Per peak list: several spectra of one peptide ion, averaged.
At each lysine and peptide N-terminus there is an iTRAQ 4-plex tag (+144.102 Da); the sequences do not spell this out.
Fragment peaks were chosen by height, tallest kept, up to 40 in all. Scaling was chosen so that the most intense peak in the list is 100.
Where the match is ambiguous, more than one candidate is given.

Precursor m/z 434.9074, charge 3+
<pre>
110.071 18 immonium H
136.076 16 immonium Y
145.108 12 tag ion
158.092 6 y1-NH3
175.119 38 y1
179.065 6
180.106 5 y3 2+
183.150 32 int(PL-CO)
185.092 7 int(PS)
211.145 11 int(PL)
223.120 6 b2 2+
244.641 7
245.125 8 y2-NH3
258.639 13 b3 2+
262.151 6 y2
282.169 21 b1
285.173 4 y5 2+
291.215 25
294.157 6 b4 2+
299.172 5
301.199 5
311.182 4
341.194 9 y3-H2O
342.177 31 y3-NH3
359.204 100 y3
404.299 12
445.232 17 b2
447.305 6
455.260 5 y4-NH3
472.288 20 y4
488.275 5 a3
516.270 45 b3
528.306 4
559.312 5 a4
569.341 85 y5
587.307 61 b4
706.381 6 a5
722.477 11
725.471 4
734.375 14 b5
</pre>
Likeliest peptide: HYAAFPLPSR
Confidence: 0.99
Other possibilities: -
PTMs: only the fixed ones
Formula: C59[13C]3H91N16[15N]O14
Backbone bonds with an ion: 9 of 9
Order not fixed by the main ion series: none

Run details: This one is from Plasmodium falciparum. Acquired with HCD fragmentation.